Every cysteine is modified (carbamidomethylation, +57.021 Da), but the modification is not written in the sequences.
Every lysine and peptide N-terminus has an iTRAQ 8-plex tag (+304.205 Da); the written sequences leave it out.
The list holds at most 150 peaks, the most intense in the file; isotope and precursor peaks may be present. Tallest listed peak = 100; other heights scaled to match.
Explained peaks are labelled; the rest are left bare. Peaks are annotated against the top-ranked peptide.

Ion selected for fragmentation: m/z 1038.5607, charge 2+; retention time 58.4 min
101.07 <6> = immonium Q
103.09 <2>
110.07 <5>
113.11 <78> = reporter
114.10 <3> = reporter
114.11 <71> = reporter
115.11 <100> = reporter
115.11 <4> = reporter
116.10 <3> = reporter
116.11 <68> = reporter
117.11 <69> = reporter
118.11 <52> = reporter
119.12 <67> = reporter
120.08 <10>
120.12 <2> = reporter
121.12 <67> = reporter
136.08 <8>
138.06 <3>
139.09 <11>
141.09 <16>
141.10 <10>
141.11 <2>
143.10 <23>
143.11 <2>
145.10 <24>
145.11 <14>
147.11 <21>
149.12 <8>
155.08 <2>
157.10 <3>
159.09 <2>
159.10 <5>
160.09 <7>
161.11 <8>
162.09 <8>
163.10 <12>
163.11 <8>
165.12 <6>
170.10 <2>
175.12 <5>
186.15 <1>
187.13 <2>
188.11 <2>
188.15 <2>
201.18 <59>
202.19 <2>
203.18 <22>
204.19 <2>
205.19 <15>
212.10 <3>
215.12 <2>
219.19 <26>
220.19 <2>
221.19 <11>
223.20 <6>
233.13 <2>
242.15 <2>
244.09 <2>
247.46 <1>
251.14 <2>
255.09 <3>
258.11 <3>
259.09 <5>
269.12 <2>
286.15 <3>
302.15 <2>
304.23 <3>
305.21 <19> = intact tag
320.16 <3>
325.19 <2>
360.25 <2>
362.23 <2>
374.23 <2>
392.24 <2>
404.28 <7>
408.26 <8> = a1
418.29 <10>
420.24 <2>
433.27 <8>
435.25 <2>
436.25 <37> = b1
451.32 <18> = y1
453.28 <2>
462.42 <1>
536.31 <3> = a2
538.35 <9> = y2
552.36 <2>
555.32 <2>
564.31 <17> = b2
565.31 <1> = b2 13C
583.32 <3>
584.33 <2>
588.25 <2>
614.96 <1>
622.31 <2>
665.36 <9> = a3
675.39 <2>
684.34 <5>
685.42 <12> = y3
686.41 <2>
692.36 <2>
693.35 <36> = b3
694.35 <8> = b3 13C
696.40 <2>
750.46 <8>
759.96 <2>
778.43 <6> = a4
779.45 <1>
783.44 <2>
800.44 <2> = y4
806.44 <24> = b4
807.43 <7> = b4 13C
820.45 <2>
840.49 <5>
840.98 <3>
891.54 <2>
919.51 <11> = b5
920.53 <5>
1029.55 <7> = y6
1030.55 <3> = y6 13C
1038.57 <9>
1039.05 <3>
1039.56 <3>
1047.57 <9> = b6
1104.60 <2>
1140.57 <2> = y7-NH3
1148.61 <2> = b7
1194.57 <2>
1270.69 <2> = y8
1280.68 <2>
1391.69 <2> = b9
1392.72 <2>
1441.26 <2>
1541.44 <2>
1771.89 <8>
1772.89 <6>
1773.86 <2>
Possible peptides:
* MQELLQTQDFSK	confident, 99%
PTMs: only the fixed ones
Explained intensity: 60%
Bonds covered: 11 of 11
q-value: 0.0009
Protein: EH domain-containing protein 1 (EHD1, Q9H4M9)
Organism: Homo sapiens
Order taken from the database: none

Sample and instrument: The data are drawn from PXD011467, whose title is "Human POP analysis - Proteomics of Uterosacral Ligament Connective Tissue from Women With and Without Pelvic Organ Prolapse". Organism of origin: Homo sapiens. Experimental condition: material: uterosacral ligament connective tissue. Digestion was done with trypsin. The instrument in this experiment was Q Exactive.